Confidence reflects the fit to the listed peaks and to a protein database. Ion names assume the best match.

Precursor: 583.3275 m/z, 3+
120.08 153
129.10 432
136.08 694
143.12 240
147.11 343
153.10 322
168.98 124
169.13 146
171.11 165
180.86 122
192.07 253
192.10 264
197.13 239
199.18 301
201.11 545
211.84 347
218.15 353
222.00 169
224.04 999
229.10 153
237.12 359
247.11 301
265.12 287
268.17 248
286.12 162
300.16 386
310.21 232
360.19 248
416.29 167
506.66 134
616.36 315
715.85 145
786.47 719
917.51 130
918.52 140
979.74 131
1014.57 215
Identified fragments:
147.11	y1
218.15	y2
416.29	y4
616.36	y6
786.47	y8
917.51	y9
1014.57	y10
265.12	b2
129.10	y1-H2O
247.11	b2-H2O
360.19	b3-H2O
237.12	a2
286.12	int PMG
300.16	int GIE
136.08	immonium Y
Putative peptide: YTLIATAPMGIEAVVAK [confident, 99%]
Mods: none; Formula: C80H134N18O23S; Share of listed intensity explained: 48%; Backbone bonds with an ion: 8 of 16; Taxon: Bacillus subtilis; Order not fixed by the main ion series: Y1-T2, L3-A7, G10-I11, E12-A13

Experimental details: The material is from Bacillus subtilis subsp. subtilis str. 168. Digest: trypsin. Which instrument? Q Exactive.